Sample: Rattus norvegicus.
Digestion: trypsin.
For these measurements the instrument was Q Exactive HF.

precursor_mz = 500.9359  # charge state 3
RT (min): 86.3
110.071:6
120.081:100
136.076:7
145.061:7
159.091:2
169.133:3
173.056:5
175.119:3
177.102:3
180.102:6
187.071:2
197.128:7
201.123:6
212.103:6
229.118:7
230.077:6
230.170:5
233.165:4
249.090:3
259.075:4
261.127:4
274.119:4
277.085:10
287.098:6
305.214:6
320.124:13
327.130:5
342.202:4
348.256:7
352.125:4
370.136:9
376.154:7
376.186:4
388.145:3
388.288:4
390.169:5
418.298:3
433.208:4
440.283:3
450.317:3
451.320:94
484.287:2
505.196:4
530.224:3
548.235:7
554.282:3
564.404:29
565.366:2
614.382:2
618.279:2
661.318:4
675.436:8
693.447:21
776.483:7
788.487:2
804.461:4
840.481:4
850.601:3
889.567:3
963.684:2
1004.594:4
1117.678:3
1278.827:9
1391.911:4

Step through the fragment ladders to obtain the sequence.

The neutral mass calculated from the precursor m/z 500.9359 and charge 3+ is 1499.786 Da.

Beginning at water plus a proton (19.018), read the y ions from the C-terminus:
y1 451.320: +432.302 = K(+304.21)
y2 564.404: +113.084 = L/I
y3 693.447: +129.043 = E
y4 840.481: +147.034 = M(+15.99)
Last y ion to whole peptide (MH+): 660.31 = an open gap

b series read N-terminus first; origin at a proton (1.007):
b2 173.056: +172.049 = maybe D + G; order not shown
b3 320.124: +147.068 = F
b4 433.208: +113.084 = L/I
b5 548.235: +115.027 = D
b6 661.318: +113.083 = L/I

Partial sequence: [172.049 Da]FLDLM(+15.99)ELK(+304.21). L = Leu or Ile.

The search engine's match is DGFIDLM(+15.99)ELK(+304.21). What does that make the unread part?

172.049 = DG (calculated 172.048)
Total: 1499.787 Da calculated, 1499.786 Da from the precursor.

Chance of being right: 99%
Fragment matches: Imm-F = 120.081, a2 = 145.061, b2 = 173.056, ID-CO internal = 201.123, ID internal = 229.118, M(+15.99)E-CO internal = 249.090, M(+15.99)E-H2O internal = 259.075, LM(+15.99) internal = 261.127, M(+15.99)E internal = 277.085, whole tag = 305.214, b3 = 320.124, IDL internal = 342.202, DLM(+15.99) internal = 376.154, FID internal = 376.186, LM(+15.99)E internal = 390.169, b4 = 433.208, y1 = 451.320, DLM(+15.99)E internal = 505.196, b5-H2O = 530.224, b5 = 548.235, y2 = 564.404, b6 = 661.318, y3-H2O = 675.436, y3 = 693.447, y4-CH4SO = 776.483, y4 = 840.481, y5-CH4SO = 889.567, y6-CH4SO = 1004.594, y7-CH4SO = 1117.678